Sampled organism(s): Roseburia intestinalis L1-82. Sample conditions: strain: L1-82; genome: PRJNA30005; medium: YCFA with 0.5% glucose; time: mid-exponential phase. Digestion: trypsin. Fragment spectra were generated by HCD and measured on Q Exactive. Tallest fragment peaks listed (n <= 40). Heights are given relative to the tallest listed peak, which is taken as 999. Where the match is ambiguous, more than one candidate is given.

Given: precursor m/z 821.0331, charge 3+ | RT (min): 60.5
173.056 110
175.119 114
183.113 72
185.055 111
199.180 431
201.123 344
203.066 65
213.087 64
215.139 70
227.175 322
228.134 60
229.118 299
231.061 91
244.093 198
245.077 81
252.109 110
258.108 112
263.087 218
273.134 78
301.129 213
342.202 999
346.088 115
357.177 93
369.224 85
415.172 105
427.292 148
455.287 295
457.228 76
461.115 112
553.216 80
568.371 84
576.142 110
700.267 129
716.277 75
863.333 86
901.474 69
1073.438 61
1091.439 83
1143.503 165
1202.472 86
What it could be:
* ILDLLDDDDDVQEVYHNWDE, 0.90
Formula: C107H153N25O42
Calculated mass: 2460.0605 Da
Error: +6.9 ppm
Share of listed intensity explained: 83%
Cleavages seen: 9 of 19
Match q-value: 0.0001
Neutral mass: 2460.077 Da
Peak assignments:
173.056 110 ?
175.119 114 ?
183.113 72 ?
185.055 111 ?
199.180 431 a2
201.123 344 internal LD-CO
203.066 65 internal DD-CO
213.087 64 ?
215.139 70 ?
227.175 322 b2
228.134 60 internal VQ
229.118 299 internal LD
231.061 91 internal DD
244.093 198 ?
245.077 81 y2-H2O
252.109 110 internal HN
258.108 112 internal QE
263.087 218 y2
273.134 78 internal YH-CO
301.129 213 internal YH
342.202 999 b3
346.088 115 internal DDD
357.177 93 internal VQE
369.224 85 ?
415.172 105 internal YHN
427.292 148 a4
455.287 295 b4
457.228 76 internal DLLD
461.115 112 internal DDDD
553.216 80 internal HNWD
568.371 84 b5
576.142 110 ?
700.267 129 y5
716.277 75 ?
863.333 86 y6
901.474 69 ?
1073.438 61 y8-H2O
1091.439 83 y8
1143.503 165 b10
1202.472 86 y9-NH3